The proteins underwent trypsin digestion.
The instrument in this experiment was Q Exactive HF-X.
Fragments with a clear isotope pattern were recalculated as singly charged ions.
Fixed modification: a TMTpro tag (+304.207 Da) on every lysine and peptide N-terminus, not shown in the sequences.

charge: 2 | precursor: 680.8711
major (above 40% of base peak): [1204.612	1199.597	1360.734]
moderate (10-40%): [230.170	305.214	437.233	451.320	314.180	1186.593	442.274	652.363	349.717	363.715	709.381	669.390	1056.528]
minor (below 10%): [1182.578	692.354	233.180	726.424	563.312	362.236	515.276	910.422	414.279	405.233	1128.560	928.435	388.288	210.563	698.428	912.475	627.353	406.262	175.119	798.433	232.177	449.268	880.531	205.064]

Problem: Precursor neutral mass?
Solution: Taking the proton mass 1.00728 off the m/z and then multiplying by 2 gives 1359.728 Da.

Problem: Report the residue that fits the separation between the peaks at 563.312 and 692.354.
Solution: The gap equals 129.042 and corresponds to glutamate (E), which has a residue mass of 129.043.

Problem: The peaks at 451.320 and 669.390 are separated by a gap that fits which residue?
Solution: Delta = 218.070; match: tryptophan (W) with dioxidation (residue mass 218.069).

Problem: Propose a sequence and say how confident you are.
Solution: GSGGEW[Dioxidation]K
Confidence in the match: high

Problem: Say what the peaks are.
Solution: 305.214 = whole tag, 362.236 = b1, 449.268 = b2, 451.320 = y1, 563.312 = b4, 652.363 = y2-17, 669.390 = y2, 692.354 = b5, 798.433 = y3, 910.422 = b6, 912.475 = y5, 1360.734 = precursor

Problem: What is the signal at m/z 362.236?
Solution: The peak at m/z 362.236 is the ion b1, which here means the first residue (G), charge 1+.

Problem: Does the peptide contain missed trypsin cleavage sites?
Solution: None were missed.